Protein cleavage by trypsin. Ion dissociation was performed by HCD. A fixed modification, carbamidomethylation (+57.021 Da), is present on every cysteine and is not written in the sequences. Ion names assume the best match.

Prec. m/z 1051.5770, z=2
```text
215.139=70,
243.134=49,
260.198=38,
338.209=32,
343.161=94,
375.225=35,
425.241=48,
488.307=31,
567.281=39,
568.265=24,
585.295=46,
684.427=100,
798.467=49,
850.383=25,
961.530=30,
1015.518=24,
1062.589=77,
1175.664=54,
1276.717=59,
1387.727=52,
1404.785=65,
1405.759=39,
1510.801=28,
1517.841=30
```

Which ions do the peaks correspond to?
215.139 a2; 243.134 b2; 260.198 y2; 338.209 b3-H2O; 343.161 internal-LND; 375.225 y3; 425.241 internal-PVID; 488.307 y4; 567.281 b5-H2O; 568.265 b5-NH3; 585.295 b5; 684.427 y6; 798.467 y7; 961.530 y8; 1062.589 y9; 1175.664 y10; 1276.717 y11; 1387.727 y12-NH3; 1404.785 y12; 1517.841 y13

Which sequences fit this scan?
EILNDIQTLTYNPVIDIK (confidence 99%)

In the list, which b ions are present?
b2 and b5.